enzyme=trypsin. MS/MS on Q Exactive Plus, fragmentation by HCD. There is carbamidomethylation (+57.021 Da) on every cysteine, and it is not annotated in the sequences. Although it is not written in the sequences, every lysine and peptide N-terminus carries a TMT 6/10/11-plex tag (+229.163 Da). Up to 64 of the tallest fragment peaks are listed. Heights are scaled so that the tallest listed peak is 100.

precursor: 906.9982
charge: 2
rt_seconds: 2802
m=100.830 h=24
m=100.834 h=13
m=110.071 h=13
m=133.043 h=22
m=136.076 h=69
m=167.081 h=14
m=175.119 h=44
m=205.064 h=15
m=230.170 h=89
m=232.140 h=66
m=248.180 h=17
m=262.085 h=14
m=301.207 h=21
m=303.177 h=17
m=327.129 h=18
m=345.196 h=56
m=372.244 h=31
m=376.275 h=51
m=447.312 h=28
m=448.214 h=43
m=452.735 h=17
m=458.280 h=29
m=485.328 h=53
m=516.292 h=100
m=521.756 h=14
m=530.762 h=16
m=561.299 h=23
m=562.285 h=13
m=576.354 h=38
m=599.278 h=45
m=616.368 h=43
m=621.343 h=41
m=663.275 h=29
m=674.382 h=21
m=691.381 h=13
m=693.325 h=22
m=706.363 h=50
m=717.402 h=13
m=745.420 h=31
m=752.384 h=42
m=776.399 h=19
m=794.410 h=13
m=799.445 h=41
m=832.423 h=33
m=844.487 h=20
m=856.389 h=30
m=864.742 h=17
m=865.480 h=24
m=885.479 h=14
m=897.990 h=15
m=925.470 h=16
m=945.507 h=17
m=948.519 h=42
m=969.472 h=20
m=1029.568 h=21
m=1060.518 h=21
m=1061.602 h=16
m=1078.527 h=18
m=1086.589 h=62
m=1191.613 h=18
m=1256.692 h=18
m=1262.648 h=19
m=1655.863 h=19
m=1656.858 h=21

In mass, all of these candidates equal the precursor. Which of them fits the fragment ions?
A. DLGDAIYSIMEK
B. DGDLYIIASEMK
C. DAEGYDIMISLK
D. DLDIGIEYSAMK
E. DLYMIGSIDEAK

E
Match counts for b and y ions: 3 for A, 2 for B, 2 for C, 3 for D and 10 for E.

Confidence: 0.99
Peak annotations: 230.170 is intact tag, 136.076 is imm(Y), 345.196 is b1, 376.275 is y1, 948.519 is y7, 752.384 is b4, 621.343 is b3, 576.354 is y3, 458.280 is b2, 447.312 is y2, 1061.602 is y8, 897.990 is p-H2O++, 691.381 is y4